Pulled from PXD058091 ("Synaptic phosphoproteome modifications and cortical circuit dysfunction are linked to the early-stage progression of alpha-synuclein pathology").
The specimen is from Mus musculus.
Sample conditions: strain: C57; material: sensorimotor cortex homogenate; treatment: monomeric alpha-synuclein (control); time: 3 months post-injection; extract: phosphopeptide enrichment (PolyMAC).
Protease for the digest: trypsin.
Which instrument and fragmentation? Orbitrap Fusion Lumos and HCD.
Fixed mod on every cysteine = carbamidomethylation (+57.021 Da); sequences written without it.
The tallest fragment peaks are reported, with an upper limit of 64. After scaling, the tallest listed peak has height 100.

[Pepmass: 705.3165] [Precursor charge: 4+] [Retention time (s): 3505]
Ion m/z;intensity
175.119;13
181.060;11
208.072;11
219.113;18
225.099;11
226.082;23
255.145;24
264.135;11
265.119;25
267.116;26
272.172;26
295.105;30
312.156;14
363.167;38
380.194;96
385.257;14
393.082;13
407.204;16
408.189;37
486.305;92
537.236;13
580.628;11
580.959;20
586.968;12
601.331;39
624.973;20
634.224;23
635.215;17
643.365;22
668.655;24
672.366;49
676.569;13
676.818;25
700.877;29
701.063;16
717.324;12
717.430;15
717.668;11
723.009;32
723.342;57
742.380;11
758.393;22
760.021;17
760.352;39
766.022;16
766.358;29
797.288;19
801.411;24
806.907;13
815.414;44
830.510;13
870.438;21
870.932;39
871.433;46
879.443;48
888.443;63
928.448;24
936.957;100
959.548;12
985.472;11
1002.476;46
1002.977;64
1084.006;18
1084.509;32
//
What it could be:
  QNS[+79.9663]LEYMDQNDDRLKSEADTLPR (secure)
Modified residues: phosphorylation on S3
Elemental formula: C112H181N34O47PS
Monoisotopic mass: 2817.2277 Da
Matched intensity: 69%
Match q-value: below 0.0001
Source protein: Hepatic and glial cell adhesion molecule (Hepacam, Q640R3)
Protein's organism: Mus musculus
Labelled peaks: 175.12 y1, 225.10 b2-H2O, 226.08 b2-NH3, 255.15 y2-NH3, 272.17 y2, 385.26 y3, 393.08 b3-NH3, 486.31 y4, 537.24 int LEYM, 601.33 y5, 624.97 y16^3, 634.22 b5-H2O, 643.37 y11^2, 668.66 y17^3, 672.37 y6, 700.88 y12^2, 701.06 precursor-NH3^4, 717.32 b6-H3PO4, 723.01 y18^3, 723.34 y18^3 isotope, 758.39 y13^2, 766.02 y19^3, 766.36 y19^3 isotope, 797.29 b6-H2O, 801.41 y7, 806.91 y14-NH3^2, 815.41 y14^2, 870.44 y8-H2O, 870.93 y15-NH3^2, 871.43 y15-NH3^2 isotope, 879.44 y15^2, 888.44 y8, 928.45 y16-NH3^2, 936.96 y16^2, 1002.48 y17^2, 1002.98 y17^2 isotope, 1084.01 y18^2, 1084.51 y18^2 isotope